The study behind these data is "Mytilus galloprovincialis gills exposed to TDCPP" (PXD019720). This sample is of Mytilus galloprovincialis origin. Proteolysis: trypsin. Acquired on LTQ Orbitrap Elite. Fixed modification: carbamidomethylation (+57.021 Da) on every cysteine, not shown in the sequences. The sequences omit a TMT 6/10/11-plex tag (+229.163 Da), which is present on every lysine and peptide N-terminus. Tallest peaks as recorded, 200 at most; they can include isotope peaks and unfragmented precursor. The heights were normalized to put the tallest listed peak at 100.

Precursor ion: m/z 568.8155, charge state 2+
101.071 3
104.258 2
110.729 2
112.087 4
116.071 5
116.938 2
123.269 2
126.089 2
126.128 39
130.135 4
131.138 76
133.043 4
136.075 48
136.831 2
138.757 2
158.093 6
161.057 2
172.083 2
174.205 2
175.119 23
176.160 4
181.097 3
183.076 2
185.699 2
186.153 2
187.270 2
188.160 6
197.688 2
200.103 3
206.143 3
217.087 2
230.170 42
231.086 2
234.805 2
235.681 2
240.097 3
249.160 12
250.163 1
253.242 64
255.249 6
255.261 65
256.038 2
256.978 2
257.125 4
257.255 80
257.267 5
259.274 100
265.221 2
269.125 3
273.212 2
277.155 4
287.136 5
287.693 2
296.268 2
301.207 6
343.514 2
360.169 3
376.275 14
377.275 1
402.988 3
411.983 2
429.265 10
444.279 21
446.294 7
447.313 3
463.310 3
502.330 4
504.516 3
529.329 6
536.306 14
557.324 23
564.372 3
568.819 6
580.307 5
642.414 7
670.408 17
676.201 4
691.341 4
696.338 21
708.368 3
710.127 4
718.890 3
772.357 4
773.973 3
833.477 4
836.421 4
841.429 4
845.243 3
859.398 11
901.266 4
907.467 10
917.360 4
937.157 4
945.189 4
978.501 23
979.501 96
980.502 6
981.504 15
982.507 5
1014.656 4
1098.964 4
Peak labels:
175.119,y1 +R
580.307,y4 +LYE
708.368,y5 +Q
836.421,y6 +Q
301.207,b1 +A
429.265,b2 +Q
557.324,b3 +Q
670.408,b4 +L
833.477,b5 +Y
158.093,y1-NH3
287.136,y2-NH3
691.341,y5-NH3
273.212,a1
529.329,a3
642.414,a4
568.819,parent 2+
101.071,imm(Q)
112.087,imm(R-NH3)
136.075,imm(Y)
230.170,whole tag
126.128,tag reporter
130.135,tag reporter
131.138,tag reporter
Peptide call: AQQLYER 0.99
Modified residues: only the fixed ones; Elemental formula: C47[13C]4H82N13[15N]O15; Calculated monoisotopic mass: 1135.6189 Da; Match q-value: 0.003; Protein match: SCP domain-containing protein (MGAL_10B089594, A0A8B6ETA0); Location: 317-323; Organism: Mytilus galloprovincialis; Order not shown by the fragments: none